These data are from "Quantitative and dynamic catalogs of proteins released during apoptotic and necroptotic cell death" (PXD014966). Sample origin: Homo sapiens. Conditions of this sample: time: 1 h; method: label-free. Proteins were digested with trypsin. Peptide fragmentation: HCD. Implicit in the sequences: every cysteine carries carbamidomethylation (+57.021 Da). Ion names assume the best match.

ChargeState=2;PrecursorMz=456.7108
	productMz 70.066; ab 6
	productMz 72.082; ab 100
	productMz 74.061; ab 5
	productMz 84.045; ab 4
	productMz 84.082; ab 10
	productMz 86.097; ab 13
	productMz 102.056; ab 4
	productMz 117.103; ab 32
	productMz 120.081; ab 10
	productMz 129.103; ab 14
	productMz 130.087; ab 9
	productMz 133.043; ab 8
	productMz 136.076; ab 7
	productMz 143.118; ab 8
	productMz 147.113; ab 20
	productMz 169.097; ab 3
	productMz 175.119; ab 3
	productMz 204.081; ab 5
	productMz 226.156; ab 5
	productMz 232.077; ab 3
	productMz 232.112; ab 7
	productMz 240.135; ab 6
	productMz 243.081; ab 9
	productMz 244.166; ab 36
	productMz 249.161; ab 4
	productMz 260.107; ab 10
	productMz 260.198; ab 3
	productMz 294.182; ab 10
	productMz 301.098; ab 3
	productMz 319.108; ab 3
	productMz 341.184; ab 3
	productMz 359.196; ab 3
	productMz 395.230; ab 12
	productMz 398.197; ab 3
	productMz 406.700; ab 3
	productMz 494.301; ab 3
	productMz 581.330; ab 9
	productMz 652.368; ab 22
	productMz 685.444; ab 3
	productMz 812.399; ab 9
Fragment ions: 147.113: y1 +K; 260.198: y2 +L; 129.103: y1-H2O; 130.087: y1-NH3; 102.056: a1; 74.061: imm T; 84.045: imm E-H2O; 84.082: imm K-NH3; 86.097: imm L/I; 120.081: imm F; 133.043: imm C(cam)
Plausible peptides:
* EDTCFLK (prob. 85%)
Molecular formula: C39H61N9O14S; Theoretical neutral mass: 911.4059 Da; Precursor mass error: +1.3 ppm; Bonds covered: 2 of 6; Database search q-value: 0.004; Organism: Homo sapiens; Residues the ladder does not order: E1-F5